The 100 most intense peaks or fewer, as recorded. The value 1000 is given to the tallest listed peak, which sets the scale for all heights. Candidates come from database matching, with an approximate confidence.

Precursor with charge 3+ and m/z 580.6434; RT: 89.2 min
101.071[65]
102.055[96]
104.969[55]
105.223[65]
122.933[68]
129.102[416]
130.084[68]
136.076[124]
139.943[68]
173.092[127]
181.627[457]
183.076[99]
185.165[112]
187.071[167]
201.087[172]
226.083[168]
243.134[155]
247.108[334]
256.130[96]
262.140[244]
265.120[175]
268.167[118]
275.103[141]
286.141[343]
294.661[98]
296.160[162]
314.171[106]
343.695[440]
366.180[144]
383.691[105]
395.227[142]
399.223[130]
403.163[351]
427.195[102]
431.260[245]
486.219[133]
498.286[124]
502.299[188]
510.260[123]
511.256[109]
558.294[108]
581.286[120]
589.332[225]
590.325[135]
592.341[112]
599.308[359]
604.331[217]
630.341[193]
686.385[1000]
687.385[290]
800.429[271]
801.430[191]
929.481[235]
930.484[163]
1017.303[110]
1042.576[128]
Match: EAIVDAVLENPSAGNLK (99%)
Modifications: none
Elemental formula: C75H126N20O27
Monoisotopic mass: 1738.9101 Da
Matched intensity: 54%
Backbone bonds with an ion: 8 of 16
Protein: Sec1 family domain-containing protein MIP3 (MIP3, F4IP69)
Protein positions: 604-620
Residues the ladder does not order: E1-A2, V4-A6, V7-E9, G14-K17
Assigned peaks: 102.06 a1, 129.10 y1-H2O, 130.08 y1-NH3, 173.09 a2, 183.08 b2-H2O, 187.07 int. DA, 201.09 b2, 243.13 int. LE, 256.13 int. PSA, 286.14 int. VDA, 296.16 b3-H2O, 314.17 b3, 343.70 y7 2+, 395.23 b4-H2O, 399.22 int. AIVD, 427.20 int. PSAGN, 431.26 y4, 502.30 y5, 510.26 b5-H2O, 589.33 y6, 599.31 b6, 686.39 y7, 687.39 y7 iso1, 800.43 y8, 801.43 y8 iso1

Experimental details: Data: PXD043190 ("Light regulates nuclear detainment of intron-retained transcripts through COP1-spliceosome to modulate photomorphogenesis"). Sample origin: Arabidopsis thaliana. Conditions of this sample: genotype: DCS3 overexpression (HA tag); treatment: immunoprecipitation bait DCS3 (HA tag). The enzyme used for digestion was trypsin. Instrument used: Orbitrap Fusion. Fragmentation used: HCD.